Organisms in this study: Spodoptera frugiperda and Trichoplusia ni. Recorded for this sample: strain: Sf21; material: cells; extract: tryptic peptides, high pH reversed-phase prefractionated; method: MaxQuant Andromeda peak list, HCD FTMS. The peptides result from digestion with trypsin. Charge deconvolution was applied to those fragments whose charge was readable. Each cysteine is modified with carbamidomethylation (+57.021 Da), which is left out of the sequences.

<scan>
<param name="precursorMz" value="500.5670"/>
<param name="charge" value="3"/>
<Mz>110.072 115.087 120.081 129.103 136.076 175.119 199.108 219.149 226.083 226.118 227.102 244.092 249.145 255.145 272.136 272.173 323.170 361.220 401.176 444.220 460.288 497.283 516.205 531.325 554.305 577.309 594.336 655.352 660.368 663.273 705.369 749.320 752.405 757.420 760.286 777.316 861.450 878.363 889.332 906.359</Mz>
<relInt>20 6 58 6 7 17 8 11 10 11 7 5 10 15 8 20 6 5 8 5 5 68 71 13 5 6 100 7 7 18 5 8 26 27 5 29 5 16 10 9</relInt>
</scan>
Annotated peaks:
- y1, 175.12
- y2, 272.17
- y4, 497.28
- y4^2+, 249.15
- y5, 594.34
- b2, 272.14
- b3, 401.18
- b4, 516.21
- b5, 663.27
- b6, 777.32
- b7, 906.36
- y2-NH3, 255.15
- y5-NH3, 577.31
- y6-H2O, 705.37
- b6-NH3, 760.29
- b7-NH3, 889.33
- a6, 749.32
- a7, 878.36
- internal EP-CO, 199.11
- internal NE-H2O, 226.08
- internal PQ, 226.12
- internal EP, 227.10
- internal NE, 244.09
- internal PPQ, 323.17
- immonium F, 120.08
Proposed sequence: RDEDFNEPPQPR (99%)
PTMs: none
Chemical formula: C63H94N20O23
Monoisotopic mass: 1498.6801 Da
Precursor error: -0.6 ppm
Intensity explained: 77%
Cleavages seen: 9 of 11
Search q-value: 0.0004
Order taken from the database: R1-D2, P9-Q10